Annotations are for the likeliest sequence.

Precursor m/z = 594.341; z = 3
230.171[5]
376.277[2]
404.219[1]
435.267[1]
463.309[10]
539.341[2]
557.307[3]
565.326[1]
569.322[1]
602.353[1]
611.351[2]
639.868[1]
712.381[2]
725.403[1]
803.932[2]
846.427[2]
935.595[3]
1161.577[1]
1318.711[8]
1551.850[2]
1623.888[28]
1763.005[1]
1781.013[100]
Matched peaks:
1781.013  precursor+
463.309  y2+
1318.711  b7+
230.171  intact tag
935.595  y4+
846.427  b5+
376.277  y1+
639.868  y7++
602.353  b3+
404.219  b1+
Assignment: (tmt)-C(pam)VVEDK(tmt)N(deam)SK(tmt)
P(correct): 99%
Mods: a TMT 6/10/11-plex tag on the N-terminus, propionamide on C1, a TMT 6/10/11-plex tag on K6, deamidation on N7 and a TMT 6/10/11-plex tag on K9
Calculated monoisotopic mass: 1780.0009 Da
Backbone bonds with an ion: 6 of 8
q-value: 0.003
Protein match: Limbic system-associated membrane protein (Lsamp, Q8BLK3)
Location: 53-61
Protein's organism: Mus musculus
Neutral mass: 1780.001 Da

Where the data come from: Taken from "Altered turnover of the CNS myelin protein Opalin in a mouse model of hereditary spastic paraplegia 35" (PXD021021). The sample analysed here came from Mus musculus. Experimental condition: material: brain myelin; mixed conditions: wild type and FA2H knockout at 6, 13 and 17 months. Digest: trypsin. The mass spectrometer used for acquisition was LTQ Orbitrap Velos. These are deconvoluted peaks, so an ion of higher charge, the precursor included, can appear at its 1+ m/z.